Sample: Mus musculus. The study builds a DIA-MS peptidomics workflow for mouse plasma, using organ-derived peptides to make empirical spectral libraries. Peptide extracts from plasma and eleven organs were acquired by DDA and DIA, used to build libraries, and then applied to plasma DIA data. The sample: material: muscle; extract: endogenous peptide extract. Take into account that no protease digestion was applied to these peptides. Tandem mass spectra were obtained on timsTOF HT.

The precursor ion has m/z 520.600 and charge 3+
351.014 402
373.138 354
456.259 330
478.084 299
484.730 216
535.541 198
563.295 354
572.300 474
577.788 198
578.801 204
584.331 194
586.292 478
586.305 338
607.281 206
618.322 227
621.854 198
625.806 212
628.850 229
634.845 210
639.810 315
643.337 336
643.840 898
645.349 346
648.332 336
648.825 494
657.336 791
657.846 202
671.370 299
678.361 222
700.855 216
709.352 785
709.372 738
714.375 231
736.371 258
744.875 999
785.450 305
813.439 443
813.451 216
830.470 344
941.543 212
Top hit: AAMGRLNVKNEELD
Confidence: 0.99
Molecular formula: C64H110N20O23S
Calculated mass: 1558.7773 Da
Cleavages seen: 7 of 13
Peak identities:
- 373.138: int NEE
- 456.259: int NVKN
- 634.845: y11-H2O^2
- 643.840: y11^2
- 648.332: b12-H2O^2
- 648.825: b12-NH3^2
- 657.336: b12^2
- 700.855: y12-NH3^2
- 709.352: y12^2
- 714.375: b7
- 736.371: y13-NH3^2
- 744.875: y13^2
- 785.450: a8
- 813.439: b8
- 941.543: b9